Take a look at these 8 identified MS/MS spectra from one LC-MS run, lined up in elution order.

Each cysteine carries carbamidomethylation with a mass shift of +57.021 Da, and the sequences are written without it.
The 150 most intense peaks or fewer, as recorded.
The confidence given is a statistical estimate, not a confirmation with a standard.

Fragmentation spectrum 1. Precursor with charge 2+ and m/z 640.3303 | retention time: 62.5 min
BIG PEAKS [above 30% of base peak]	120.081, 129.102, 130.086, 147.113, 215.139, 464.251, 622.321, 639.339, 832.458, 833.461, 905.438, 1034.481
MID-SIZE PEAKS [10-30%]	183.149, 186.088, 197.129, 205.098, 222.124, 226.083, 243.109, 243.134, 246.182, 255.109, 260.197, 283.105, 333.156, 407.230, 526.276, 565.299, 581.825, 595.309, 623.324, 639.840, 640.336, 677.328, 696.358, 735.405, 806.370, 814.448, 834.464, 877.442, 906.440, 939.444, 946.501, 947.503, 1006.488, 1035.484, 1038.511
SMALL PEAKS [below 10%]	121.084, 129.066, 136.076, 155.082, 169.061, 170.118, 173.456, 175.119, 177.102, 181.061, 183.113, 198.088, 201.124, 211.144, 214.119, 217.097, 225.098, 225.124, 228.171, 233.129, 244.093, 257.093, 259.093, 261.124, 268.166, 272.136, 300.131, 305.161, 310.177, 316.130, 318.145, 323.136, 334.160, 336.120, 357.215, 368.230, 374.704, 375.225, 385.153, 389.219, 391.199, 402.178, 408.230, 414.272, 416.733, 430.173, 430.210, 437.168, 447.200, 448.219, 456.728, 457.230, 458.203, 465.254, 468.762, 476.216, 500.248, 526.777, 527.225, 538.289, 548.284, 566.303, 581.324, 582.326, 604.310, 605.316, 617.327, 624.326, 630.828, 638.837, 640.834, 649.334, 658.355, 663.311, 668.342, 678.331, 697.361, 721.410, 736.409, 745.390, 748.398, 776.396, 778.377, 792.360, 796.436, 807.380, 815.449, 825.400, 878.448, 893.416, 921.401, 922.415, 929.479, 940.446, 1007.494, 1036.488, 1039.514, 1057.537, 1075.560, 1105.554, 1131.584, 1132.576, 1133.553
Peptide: LDDRYIEEVK (prob. 0.95)
Peak assignments: 129.102 y(1)-H2O+; 130.086 y(1)-NH3+; 136.076 imm. Y; 147.113 y(1)+; 201.124 a(2)+; 228.171 y(2)-H2O+; 246.182 y(2)+; 357.215 y(3)-H2O+; 375.225 y(3)+; 468.762 y(7)++; 500.248 b(4)+; 526.276 y(8)++; 526.777 y(8)++ isotope; 548.284 int(DRYI); 663.311 b(5)+; 748.398 a(6)+; 776.396 b(6)+; 877.442 a(7)+; 878.448 a(7)+ isotope; 905.438 b(7)+; 906.440 b(7)+ isotope; 1006.488 a(8)+; 1007.494 a(8)+ isotope; 1034.481 b(8)+; 1035.484 b(8)+ isotope; 1036.488 b(8)+ 2nd isotope; 1105.554 a(9)+; 1133.553 b(9)+
Probably mixed in: FGQNPIGTGPYK, charge 2, m/z 639.83; its peaks: 205.098 b(2)+; 310.177 y(2)+; 333.156 b(3)+; 407.230 y(3)+; 447.200 b(4)+; 464.251 y(4)+; 565.299 y(5)+; 622.321 y(6)+; 735.405 y(7)+; 832.458 y(8)+; 946.501 y(9)+; 1131.584 y(11)+

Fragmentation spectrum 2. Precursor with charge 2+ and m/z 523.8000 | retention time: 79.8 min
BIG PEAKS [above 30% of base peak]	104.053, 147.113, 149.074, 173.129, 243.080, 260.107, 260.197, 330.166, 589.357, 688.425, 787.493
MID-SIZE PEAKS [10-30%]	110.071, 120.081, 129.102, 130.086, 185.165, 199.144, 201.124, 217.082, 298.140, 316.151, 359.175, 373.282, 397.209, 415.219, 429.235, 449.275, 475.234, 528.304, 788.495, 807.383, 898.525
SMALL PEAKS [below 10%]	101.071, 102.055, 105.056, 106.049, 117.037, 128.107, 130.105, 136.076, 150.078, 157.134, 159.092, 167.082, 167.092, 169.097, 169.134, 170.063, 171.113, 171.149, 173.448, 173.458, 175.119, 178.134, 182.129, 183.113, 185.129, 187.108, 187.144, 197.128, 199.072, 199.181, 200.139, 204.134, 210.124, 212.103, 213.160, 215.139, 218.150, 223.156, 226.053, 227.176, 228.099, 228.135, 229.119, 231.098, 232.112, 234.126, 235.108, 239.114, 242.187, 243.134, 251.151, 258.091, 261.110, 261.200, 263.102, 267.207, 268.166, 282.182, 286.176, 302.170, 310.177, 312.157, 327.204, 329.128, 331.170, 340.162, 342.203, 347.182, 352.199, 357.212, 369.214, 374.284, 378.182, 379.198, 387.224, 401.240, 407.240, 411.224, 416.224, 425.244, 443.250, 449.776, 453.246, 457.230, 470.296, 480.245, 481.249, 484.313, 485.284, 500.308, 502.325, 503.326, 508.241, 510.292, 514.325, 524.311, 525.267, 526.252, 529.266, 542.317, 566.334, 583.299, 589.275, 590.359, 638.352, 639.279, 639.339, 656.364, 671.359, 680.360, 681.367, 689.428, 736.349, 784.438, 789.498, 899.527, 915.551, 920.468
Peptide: MQVVSEILK (prob. 0.99)
Peak assignments: 101.071 imm. Q; 102.055 imm. E; 104.053 imm. M; 105.056 imm. M isotope; 129.102 y(1)-H2O+; 130.086 y(1)-NH3+; 130.105 y(1)-H2O+ isotope; 147.113 y(1)+; 169.097 int(VS-H2O); 171.149 int(VV-CO); 187.108 int(VS); 199.072 int(SE-H2O); 199.144 int(VV); 199.181 int(IL-CO); 200.139 int(QV-CO); 215.139 int(EI-CO); 217.082 int(SE); 227.176 int(IL); 228.135 int(QV); 232.112 a(2)+; 242.187 y(2)-H2O+; 243.080 b(2)-NH3+; 243.134 int(EI); 260.107 b(2)+; 260.197 y(2)+; 261.110 b(2)+ isotope; 261.200 y(2)+ isotope; 286.176 y(5)-H2O++; 298.140 int(VSE-H2O); 312.157 int(SEI-H2O); 316.151 int(VSE); 327.204 int(QVV); 330.166 int(SEI); 331.170 int(SEI) isotope; 359.175 b(3)+; 373.282 y(3)+; 374.284 y(3)+ isotope; 415.219 int(VVSE); 416.224 int(VVSE) isotope; 429.235 int(VSEI); 443.250 int(SEIL); 449.275 y(8)-H2O++; 449.776 y(8)-H2O++ isotope; 484.313 y(4)-H2O+; 502.325 y(4)+; 503.326 y(4)+ isotope; 589.357 y(5)+; 590.359 y(5)+ isotope; 688.425 y(6)+; 689.428 y(6)+ isotope; 787.493 y(7)+; 788.495 y(7)+ isotope; 789.498 y(7)+ 2nd isotope; 898.525 y(8)-NH3+; 899.527 y(8)-NH3+ isotope; 915.551 y(8)+

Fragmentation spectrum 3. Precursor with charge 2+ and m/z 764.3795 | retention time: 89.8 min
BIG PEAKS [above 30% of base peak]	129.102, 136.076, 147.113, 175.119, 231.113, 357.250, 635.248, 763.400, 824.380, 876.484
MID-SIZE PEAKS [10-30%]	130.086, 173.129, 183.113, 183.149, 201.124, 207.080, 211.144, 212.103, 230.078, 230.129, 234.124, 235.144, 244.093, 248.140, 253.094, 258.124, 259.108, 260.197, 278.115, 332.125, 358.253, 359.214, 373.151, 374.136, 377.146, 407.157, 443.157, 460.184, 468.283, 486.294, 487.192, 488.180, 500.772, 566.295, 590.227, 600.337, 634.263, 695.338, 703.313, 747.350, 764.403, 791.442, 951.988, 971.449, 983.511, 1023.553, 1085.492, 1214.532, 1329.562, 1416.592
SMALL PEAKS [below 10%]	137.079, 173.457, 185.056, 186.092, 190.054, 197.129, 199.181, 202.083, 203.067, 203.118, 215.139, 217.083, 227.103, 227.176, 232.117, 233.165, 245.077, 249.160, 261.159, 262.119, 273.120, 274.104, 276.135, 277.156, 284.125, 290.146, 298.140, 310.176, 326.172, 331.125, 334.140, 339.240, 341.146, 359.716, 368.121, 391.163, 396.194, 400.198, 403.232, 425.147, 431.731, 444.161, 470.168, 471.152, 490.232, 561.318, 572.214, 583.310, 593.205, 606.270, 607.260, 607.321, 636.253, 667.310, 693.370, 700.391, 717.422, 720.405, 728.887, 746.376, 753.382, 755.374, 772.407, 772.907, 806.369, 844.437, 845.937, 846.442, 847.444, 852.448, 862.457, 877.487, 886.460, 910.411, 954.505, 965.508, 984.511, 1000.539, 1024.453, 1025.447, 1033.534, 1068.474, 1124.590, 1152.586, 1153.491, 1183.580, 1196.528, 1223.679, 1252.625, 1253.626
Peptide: QFDNFIYNEPIK (prob. 0.99)
Peak assignments: 129.102 y(1)-H2O+; 130.086 y(1)-NH3+; 136.076 imm. Y; 137.079 imm. Y isotope; 147.113 y(1)+; 248.140 a(2)+; 258.124 b(2)-H2O+; 259.108 b(2)-NH3+; 260.197 y(2)+; 276.135 b(2)+; 339.240 y(3)-H2O+; 341.146 int(NEP); 357.250 y(3)+; 358.253 y(3)+ isotope; 373.151 b(3)-H2O+; 374.136 b(3)-NH3+; 377.146 int(FDN); 391.163 b(3)+; 407.157 int(YNE); 468.283 y(4)-H2O+; 486.294 y(4)+; 487.192 b(4)-H2O+; 488.180 b(4)-NH3+; 490.232 int(DNFI); 583.310 y(5)-NH3+; 600.337 y(5)+; 634.263 b(5)-H2O+; 635.248 b(5)-NH3+; 636.253 b(5)-NH3+ isotope; 746.376 y(6)-NH3+; 747.350 b(6)-H2O+; 755.374 p-H2O++; 876.484 y(7)+; 877.487 y(7)+ isotope; 910.411 b(7)-H2O+; 1023.553 y(8)+; 1024.453 b(8)-H2O+; 1025.447 b(8)-H2O+ isotope; 1153.491 b(9)-H2O+; 1252.625 y(10)+; 1253.626 y(10)+ isotope
Probably mixed in: LSDENFEEYLDR, charge 2, m/z 765.34; its peaks: 175.119 y(1)+; 201.124 b(2)+; 290.146 y(2)+; 403.232 y(3)+; 566.295 y(4)+; 695.338 y(5)+; 824.380 y(6)+; 971.449 y(7)+; 1085.492 y(8)+; 1214.532 y(9)+; 1329.562 y(10)+; 1416.592 y(11)+

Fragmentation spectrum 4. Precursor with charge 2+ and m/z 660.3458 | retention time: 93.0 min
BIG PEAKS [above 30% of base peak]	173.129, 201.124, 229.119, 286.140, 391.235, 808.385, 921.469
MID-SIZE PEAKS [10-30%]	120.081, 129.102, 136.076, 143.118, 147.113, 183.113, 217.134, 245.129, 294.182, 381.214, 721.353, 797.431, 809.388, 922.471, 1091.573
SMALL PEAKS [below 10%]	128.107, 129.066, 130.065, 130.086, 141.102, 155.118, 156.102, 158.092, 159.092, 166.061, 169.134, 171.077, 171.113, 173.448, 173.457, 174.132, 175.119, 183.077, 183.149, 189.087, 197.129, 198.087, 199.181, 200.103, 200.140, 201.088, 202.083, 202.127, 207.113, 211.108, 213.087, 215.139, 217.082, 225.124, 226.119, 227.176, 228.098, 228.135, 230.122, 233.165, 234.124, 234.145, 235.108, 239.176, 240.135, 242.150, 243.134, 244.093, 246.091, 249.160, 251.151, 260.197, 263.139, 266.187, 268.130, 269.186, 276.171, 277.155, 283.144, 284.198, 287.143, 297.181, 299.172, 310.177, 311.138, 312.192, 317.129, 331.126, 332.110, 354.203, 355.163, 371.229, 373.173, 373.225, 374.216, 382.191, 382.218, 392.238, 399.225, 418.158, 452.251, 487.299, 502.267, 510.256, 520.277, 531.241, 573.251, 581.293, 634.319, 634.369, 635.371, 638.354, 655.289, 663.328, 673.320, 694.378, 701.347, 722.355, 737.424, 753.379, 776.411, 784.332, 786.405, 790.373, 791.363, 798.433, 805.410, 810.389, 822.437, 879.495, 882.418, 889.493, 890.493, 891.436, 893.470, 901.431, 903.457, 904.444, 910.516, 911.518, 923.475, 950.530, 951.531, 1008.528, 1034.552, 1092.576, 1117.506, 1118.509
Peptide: DLGLLSSNEPFK (prob. 0.99)
Peak assignments: 120.081 imm. F; 129.102 y(1)-H2O+; 130.086 y(1)-NH3+; 143.118 int(LG-CO); 147.113 y(1)+; 171.113 int(LG); 199.181 int(LL-CO); 201.124 a(2)+; 202.083 int(SN); 202.127 a(2)+ isotope; 211.108 b(2)-H2O+; 217.134 int(PF-CO); 227.176 int(LL); 229.119 b(2)+; 230.122 b(2)+ isotope; 244.093 int(NE); 245.129 int(PF); 268.130 b(3)-H2O+; 276.171 y(2)-H2O+; 277.155 y(2)-NH3+; 284.198 int(LGL); 286.140 b(3)+; 287.143 b(3)+ isotope; 294.182 y(2)+; 331.126 int(SNE); 371.229 a(4)+; 373.225 y(3)-H2O+; 381.214 b(4)-H2O+; 382.218 b(4)-H2O+ isotope; 391.235 y(3)+; 392.238 y(3)+ isotope; 399.225 b(4)+; 418.158 int(SSNE); 502.267 y(4)-H2O+; 520.277 y(4)+; 634.319 y(5)+; 721.353 y(6)+; 722.355 y(6)+ isotope; 790.373 y(7)-H2O+; 791.363 y(7)-NH3+; 808.385 y(7)+; 809.388 y(7)+ isotope; 810.389 y(7)+ 2nd isotope; 903.457 y(8)-H2O+; 904.444 y(8)-NH3+; 921.469 y(8)+; 922.471 y(8)+ isotope; 923.475 y(8)+ 2nd isotope; 1034.552 y(9)+; 1091.573 y(10)+; 1092.576 y(10)+ isotope
Probably mixed in: IHMSGEENTALYFIQAR, charge 3, m/z 660.66; its peaks: 175.119 y(1)+; 251.151 b(2)+; 374.216 y(3)+; 382.191 b(3)+; 487.299 y(4)+; 634.369 y(5)+; 655.289 b(6)+; 784.332 b(7)+; 797.431 y(6)+; 910.516 y(7)+

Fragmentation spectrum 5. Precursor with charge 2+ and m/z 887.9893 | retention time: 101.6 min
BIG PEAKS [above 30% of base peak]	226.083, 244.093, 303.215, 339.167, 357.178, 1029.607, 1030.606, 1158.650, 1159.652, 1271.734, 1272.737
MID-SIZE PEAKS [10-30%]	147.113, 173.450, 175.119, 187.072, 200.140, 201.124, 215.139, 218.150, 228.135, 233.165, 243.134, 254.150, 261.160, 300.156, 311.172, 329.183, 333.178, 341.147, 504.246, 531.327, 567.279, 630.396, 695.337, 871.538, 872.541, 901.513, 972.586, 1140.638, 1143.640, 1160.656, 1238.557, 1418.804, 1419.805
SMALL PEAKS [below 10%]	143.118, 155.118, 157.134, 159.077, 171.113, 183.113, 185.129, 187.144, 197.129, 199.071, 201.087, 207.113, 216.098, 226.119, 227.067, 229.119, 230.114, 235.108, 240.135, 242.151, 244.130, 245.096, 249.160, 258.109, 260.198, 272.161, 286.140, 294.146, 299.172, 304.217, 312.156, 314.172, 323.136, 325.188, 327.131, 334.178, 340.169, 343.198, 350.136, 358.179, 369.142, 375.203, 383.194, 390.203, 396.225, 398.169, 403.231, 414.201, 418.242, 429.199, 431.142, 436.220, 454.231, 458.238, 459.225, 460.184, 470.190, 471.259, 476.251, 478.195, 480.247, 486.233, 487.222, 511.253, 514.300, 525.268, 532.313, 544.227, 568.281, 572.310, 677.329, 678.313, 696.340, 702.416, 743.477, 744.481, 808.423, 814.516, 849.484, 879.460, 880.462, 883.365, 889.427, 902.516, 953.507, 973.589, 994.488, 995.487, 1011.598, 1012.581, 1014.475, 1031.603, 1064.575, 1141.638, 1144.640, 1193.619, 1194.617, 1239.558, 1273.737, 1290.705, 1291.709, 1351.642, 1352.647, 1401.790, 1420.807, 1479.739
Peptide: ENIFLEGTGALVLDRK (prob. 0.99)
Peak assignments: 147.113 y(1)+; 157.134 int(AL-CO); 159.077 int(GT); 185.129 int(AL); 200.140 int(NI-CO); 201.124 int(LD-CO); 215.139 int(LE-CO); 216.098 a(2)+; 226.083 b(2)-H2O+; 227.067 b(2)-NH3+; 228.135 int(NI); 229.119 int(LD); 230.114 int(TGA); 233.165 int(IF-CO); 242.151 int(GAL); 243.134 int(LE); 244.093 b(2)+; 245.096 b(2)+ isotope; 261.160 int(IF); 303.215 y(2)+; 304.217 y(2)+ isotope; 329.183 a(3)+; 339.167 b(3)-H2O+; 340.169 b(3)-H2O+ isotope; 343.198 int(TGAL); 357.178 b(3)+; 358.179 b(3)+ isotope; 375.203 int(NIF); 390.203 int(FLE); 418.242 y(3)+; 476.251 a(4)+; 486.233 b(4)-H2O+; 487.222 b(4)-NH3+; 504.246 b(4)+; 514.300 y(4)-NH3+; 531.327 y(4)+; 630.396 y(5)+; 743.477 y(6)+; 744.481 y(6)+ isotope; 814.516 y(7)+; 871.538 y(8)+; 872.541 y(8)+ isotope; 972.586 y(9)+; 973.589 y(9)+ isotope; 1011.598 y(10)-H2O+; 1012.581 y(10)-NH3+; 1029.607 y(10)+; 1030.606 y(10)+ isotope; 1031.603 y(10)+ 2nd isotope; 1140.638 y(11)-H2O+; 1141.638 y(11)-H2O+ isotope; 1158.650 y(11)+; 1159.652 y(11)+ isotope; 1160.656 y(11)+ 2nd isotope; 1271.734 y(12)+; 1272.737 y(12)+ isotope; 1273.737 y(12)+ 2nd isotope; 1418.804 y(13)+; 1419.805 y(13)+ isotope; 1420.807 y(13)+ 2nd isotope
Probably mixed in: ADIEAGTLALNDKIDEDAIQSFDAK, charge 3, m/z 888.44; its peaks: 187.072 b(2)+; 218.150 y(2)+; 300.156 b(3)+; 333.178 y(3)+; 429.199 b(4)+; 480.247 y(4)+; 567.279 y(5)+; 695.337 y(6)+; 808.423 y(7)+; 879.460 y(8)+; 994.488 y(9)+; 1238.557 y(11)+; 1351.642 y(12)+; 1479.739 y(13)+

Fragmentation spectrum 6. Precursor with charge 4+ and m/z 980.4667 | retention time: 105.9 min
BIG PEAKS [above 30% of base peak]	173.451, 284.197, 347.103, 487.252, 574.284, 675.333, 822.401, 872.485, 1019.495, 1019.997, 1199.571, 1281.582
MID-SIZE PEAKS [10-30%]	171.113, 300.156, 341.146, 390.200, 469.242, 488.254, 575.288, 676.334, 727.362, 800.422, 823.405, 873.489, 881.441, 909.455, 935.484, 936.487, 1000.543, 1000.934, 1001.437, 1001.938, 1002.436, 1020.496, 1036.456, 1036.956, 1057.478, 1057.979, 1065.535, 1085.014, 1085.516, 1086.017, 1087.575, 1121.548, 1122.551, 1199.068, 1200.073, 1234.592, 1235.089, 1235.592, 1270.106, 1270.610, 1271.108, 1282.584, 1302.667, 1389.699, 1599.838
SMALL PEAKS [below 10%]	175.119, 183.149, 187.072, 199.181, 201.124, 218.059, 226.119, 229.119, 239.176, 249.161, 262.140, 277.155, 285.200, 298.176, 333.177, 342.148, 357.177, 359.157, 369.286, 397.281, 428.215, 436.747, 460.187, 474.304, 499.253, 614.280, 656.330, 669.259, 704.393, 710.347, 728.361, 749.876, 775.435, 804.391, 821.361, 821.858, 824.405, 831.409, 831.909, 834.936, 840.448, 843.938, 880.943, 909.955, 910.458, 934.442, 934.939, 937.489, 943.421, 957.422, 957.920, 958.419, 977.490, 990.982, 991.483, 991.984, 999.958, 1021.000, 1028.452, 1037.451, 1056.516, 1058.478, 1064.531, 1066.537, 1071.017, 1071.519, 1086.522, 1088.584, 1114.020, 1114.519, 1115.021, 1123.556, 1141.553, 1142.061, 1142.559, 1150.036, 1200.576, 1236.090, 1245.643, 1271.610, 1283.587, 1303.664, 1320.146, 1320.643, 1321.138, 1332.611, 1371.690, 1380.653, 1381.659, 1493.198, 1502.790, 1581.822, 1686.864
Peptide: VALISGGGSGHEPAHAGYVGYGMLDAAVCGEIFTSPGADK (prob. 0.99)
Peak assignments: 171.113 b(2)+; 187.072 int(DA); 201.124 int(IS); 218.059 int(CG); 226.119 int(PGA); 229.119 int(LD); 262.140 y(2)+; 284.197 b(3)+; 285.200 b(3)+ isotope; 300.156 int(LDA); 333.177 y(3)+; 341.146 int(PGAD); 342.148 int(PGAD) isotope; 347.103 int(CGE); 357.177 int(DAAV); 369.286 a(4)+; 390.200 y(4)+; 397.281 b(4)+; 460.187 int(CGEI); 469.242 y(5)-H2O+; 487.252 y(5)+; 488.254 y(5)+ isotope; 574.284 y(6)+; 575.288 y(6)+ isotope; 675.333 y(7)+; 676.334 y(7)+ isotope; 749.876 b(17)++; 804.391 y(8)-H2O+; 822.401 y(8)+; 823.405 y(8)+ isotope; 824.405 y(8)+ 2nd isotope; 831.409 b(18)++; 831.909 b(18)++ isotope; 880.943 b(19)++; 881.441 b(19)++ isotope; 909.455 b(20)++; 909.955 b(20)++ isotope; 910.458 b(20)++ 2nd isotope; 935.484 y(9)+; 936.487 y(9)+ isotope; 937.489 y(9)+ 2nd isotope; 990.982 b(21)++; 991.483 b(21)++ isotope; 991.984 b(21)++ 2nd isotope; 1019.495 b(22)++; 1019.997 b(22)++ isotope; 1020.496 b(22)++ 2nd isotope; 1021.000 b(22)++ 3rd isotope; 1064.531 y(10)+; 1065.535 b(12)+; 1066.537 b(12)+ isotope; 1085.014 b(23)++; 1085.516 b(23)++ isotope; 1086.017 b(23)++ 2nd isotope; 1086.522 b(23)++ 3rd isotope; 1121.548 y(11)+; 1122.551 y(11)+ isotope; 1123.556 y(11)+ 2nd isotope; 1141.553 b(24)++; 1142.061 b(24)++ isotope; 1142.559 b(24)++ 2nd isotope; 1199.068 b(25)++; 1199.571 b(25)++ isotope; 1200.073 b(25)++ 2nd isotope; 1200.576 b(25)++ 3rd isotope; 1234.592 b(26)++; 1235.089 b(26)++ isotope; 1235.592 b(26)++ 2nd isotope; 1236.090 b(26)++ 3rd isotope; 1270.106 b(27)++; 1270.610 b(27)++ isotope; 1271.108 b(27)++ 2nd isotope; 1271.610 b(27)++ 3rd isotope; 1281.582 y(12)+; 1282.584 y(12)+ isotope; 1283.587 y(12)+ 2nd isotope; 1380.653 y(13)+; 1381.659 y(13)+ isotope

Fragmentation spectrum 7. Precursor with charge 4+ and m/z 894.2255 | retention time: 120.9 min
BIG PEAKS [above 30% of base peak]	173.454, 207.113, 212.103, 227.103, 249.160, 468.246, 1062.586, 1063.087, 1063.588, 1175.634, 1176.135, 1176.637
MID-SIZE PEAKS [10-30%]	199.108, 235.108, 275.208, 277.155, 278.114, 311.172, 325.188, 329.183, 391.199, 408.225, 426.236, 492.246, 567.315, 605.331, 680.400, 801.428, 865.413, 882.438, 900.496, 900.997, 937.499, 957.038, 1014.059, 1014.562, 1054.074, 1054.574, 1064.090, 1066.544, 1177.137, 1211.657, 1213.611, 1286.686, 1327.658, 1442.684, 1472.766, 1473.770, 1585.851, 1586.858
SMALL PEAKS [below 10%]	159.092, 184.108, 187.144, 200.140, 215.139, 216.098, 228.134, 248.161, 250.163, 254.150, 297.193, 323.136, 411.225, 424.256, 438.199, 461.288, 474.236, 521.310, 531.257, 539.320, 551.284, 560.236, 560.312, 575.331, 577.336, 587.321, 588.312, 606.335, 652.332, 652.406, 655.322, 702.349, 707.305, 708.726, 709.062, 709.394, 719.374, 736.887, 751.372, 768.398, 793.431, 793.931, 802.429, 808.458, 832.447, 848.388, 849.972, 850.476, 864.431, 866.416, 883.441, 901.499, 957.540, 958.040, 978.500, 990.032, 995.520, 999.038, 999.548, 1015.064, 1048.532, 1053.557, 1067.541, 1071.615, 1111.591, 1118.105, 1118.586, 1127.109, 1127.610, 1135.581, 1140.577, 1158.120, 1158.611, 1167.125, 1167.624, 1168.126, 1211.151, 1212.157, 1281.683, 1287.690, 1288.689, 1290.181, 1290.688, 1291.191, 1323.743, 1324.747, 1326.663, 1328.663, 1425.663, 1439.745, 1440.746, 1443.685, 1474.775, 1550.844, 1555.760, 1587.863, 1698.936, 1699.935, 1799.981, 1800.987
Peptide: YLNTLYNLGTAPEPNLTILWSERLPENWKK (prob. 0.99)
Peak assignments: 159.092 imm. W; 184.108 int(PN-CO); 187.144 int(TL-CO); 199.108 int(PE-CO); 200.140 int(LN-CO); 212.103 int(PN); 215.139 int(TL); 216.098 int(NT); 227.103 int(PE); 228.134 int(LN); 249.160 a(2)+; 250.163 a(2)+ isotope; 275.208 y(2)+; 277.155 b(2)+; 278.114 int(YN); 311.172 int(LNT-H2O); 325.188 int(PNL); 329.183 int(LNT); 391.199 b(3)+; 426.236 int(PNLT); 438.199 int(PEPN); 461.288 y(3)+; 474.236 b(4)-H2O+; 492.246 b(4)+; 539.320 int(PNLTI); 551.284 int(PEPNL); 575.331 y(4)+; 577.336 a(5)+; 587.321 b(5)-H2O+; 605.331 b(5)+; 606.335 b(5)+ isotope; 652.332 int(PEPNLT); 652.406 int(PNLTIL); 655.322 int(PENWK); 708.726 y(17)+++; 709.062 y(17)+++ isotope; 709.394 y(17)+++ 2nd isotope; 736.887 y(11)++; 751.372 b(6)-NH3+; 768.398 b(6)+; 793.431 y(12)++; 793.931 y(12)++ isotope; 801.428 y(6)+; 802.429 y(6)+ isotope; 849.972 y(13)++; 850.476 y(13)++ isotope; 864.431 b(7)-H2O+; 865.413 b(7)-NH3+; 866.416 b(7)-NH3+ isotope; 882.438 b(7)+; 883.441 b(7)+ isotope; 900.496 y(14)++; 900.997 y(14)++ isotope; 901.499 y(14)++ 2nd isotope; 957.038 y(15)++; 957.540 y(15)++ isotope; 958.040 y(15)++ 2nd isotope; 978.500 b(8)-NH3+; 995.520 b(8)+; 1014.059 y(16)++; 1014.562 y(16)++ isotope; 1015.064 y(16)++ 2nd isotope; 1054.074 y(17)-NH3++; 1054.574 y(17)-NH3++ isotope; 1062.586 y(17)++; 1063.087 y(17)++ isotope; 1063.588 y(17)++ 2nd isotope; 1064.090 y(17)++ 3rd isotope; 1118.105 y(18)-H2O++; 1118.586 y(18)-NH3++; 1127.109 y(18)++; 1127.610 y(18)++ isotope; 1135.581 b(10)-H2O+; 1167.125 y(19)-NH3++; 1167.624 y(19)-NH3++ isotope; 1168.126 y(19)-NH3++ 2nd isotope; 1175.634 y(19)++; 1176.135 y(19)++ isotope; 1176.637 y(19)++ 2nd isotope; 1177.137 y(19)++ 3rd isotope; 1211.151 y(20)++; 1211.657 y(20)++ isotope; 1212.157 y(20)++ 2nd isotope; 1281.683 y(22)-NH3++; 1286.686 y(10)+; 1287.690 y(10)+ isotope; 1288.689 y(10)+ 2nd isotope; 1290.181 y(22)++; 1290.688 y(22)++ isotope; 1291.191 y(22)++ 2nd isotope; 1472.766 y(11)+; 1473.770 y(11)+ isotope; 1474.775 y(11)+ 2nd isotope; 1585.851 y(12)+; 1586.858 y(12)+ isotope; 1587.863 y(12)+ 2nd isotope; 1698.936 y(13)+; 1699.935 y(13)+ isotope; 1799.981 y(14)+; 1800.987 y(14)+ isotope

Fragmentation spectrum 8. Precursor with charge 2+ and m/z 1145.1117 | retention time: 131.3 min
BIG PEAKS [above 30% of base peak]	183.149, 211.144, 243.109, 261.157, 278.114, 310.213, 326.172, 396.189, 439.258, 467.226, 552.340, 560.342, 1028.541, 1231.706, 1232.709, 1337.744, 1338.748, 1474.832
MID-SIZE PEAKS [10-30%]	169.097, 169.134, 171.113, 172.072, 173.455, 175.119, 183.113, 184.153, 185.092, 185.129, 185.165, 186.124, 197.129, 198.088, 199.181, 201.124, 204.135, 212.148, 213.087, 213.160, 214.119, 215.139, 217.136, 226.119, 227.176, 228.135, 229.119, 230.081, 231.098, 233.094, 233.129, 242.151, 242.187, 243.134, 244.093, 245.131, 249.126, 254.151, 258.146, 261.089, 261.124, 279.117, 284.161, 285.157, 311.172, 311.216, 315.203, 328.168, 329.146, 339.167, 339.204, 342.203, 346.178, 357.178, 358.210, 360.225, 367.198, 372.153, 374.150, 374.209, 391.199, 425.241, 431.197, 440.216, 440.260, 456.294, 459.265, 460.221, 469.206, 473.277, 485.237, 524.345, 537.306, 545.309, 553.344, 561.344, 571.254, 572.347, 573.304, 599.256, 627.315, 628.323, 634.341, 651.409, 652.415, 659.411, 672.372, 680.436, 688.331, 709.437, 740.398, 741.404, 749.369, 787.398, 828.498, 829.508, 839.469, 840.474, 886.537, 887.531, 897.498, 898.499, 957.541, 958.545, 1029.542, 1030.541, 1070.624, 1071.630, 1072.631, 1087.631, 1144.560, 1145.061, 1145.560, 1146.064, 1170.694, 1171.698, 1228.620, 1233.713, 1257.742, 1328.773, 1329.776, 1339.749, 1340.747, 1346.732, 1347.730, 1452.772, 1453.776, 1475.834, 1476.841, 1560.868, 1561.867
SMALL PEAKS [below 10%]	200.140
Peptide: EINGAMITLDPFTGGIVSIVGGK (prob. 0.99)
Peak assignments: 186.124 y(2)-H2O+; 204.135 y(2)+; 215.139 a(2)+; 243.134 b(2)+; 261.157 y(3)+; 339.167 b(3)-H2O+; 357.178 b(3)+; 360.225 y(4)+; 396.189 b(4)-H2O+; 467.226 b(5)-H2O+; 485.237 b(5)+; 560.342 y(6)+; 561.344 y(6)+ isotope; 599.256 b(6)-NH3+; 659.411 y(7)+; 886.537 y(10)+; 1231.706 y(13)+; 1232.709 y(13)+ isotope; 1233.713 y(13)+ 2nd isotope; 1346.732 y(14)+; 1347.730 y(14)+ isotope; 1560.868 y(16)+; 1561.867 y(16)+ isotope

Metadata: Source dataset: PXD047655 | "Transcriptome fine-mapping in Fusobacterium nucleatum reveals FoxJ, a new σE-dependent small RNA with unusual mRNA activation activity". Sampled organism(s): Fusobacterium nucleatum subsp. nucleatum ATCC 23726. Experimental condition: strain: ATCC 23726; material: cells; genome: NZ_CP028109.1. Enzymatic digestion was performed using trypsin. Precursors were fragmented using HCD; instrument: Orbitrap Fusion.